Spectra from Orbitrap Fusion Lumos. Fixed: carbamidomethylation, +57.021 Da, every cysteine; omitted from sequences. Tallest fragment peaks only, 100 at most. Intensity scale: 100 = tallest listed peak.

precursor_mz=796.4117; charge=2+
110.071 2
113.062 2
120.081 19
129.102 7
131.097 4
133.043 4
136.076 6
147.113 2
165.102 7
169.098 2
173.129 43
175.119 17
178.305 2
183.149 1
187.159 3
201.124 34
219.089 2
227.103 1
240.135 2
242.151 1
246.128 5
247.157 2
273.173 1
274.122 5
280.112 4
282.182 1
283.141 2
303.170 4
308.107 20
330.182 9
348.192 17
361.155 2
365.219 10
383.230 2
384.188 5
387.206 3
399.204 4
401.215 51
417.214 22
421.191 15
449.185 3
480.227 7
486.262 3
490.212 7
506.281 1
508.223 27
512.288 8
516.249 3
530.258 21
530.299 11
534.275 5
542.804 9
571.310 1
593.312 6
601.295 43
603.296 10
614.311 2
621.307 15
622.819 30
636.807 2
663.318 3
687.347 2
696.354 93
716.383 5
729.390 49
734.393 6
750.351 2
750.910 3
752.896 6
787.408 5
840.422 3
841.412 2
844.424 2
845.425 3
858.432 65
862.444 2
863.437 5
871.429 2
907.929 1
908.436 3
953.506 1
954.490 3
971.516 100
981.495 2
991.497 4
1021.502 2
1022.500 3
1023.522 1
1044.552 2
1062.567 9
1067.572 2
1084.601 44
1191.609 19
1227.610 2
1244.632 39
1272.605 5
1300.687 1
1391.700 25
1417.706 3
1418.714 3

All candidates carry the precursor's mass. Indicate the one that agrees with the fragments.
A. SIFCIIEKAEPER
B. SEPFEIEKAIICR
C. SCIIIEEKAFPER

Answer: A

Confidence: 99%
Labelled peaks: imm(F) 120.081 | imm(C(cam)) 133.043 | a2+ 173.129 | y1+ 175.119 | b2+ 201.124 | int. EP 227.103 | int. CI-CO 246.128 | int. CI 274.122 | int. FC-CO 280.112 | int. FC 308.107 | b3-H2O+ 330.182 | b3+ 348.192 | y3-NH3+ 384.188 | int. CII 387.206 | y3+ 401.215 | int. IFC 421.191 | a4+ 480.227 | y8++ 486.262 | b4-H2O+ 490.212 | b4+ 508.223 | int. CIIE 516.249 | y4+ 530.258 | int. IFCI 534.275 | y9++ 542.804 | a5+ 593.312 | y5+ 601.295 | b5-H2O+ 603.296 | y10-NH3++ 614.311 | b5+ 621.307 | y10++ 622.819 | y11-H2O++ 687.347 | y11++ 696.354 | b6-H2O+ 716.383 | y6+ 729.390 | b6+ 734.393 | y12++ 752.896 | precursor-H2O++ 787.408 | y7-H2O+ 840.422 | y7-NH3+ 841.412 | b7-H2O+ 845.425 | y7+ 858.432 | b7+ 863.437 | y8-H2O+ 953.506 | y8-NH3+ 954.490 | y8+ 971.516 | b9-H2O+ 1044.552 | b9+ 1062.567 | y9-NH3+ 1067.572 | y9+ 1084.601 | b10+ 1191.609 | y10-NH3+ 1227.610 | y10+ 1244.632 | y11+ 1391.700 | b12+ 1417.706 | b12+ 13C 1418.714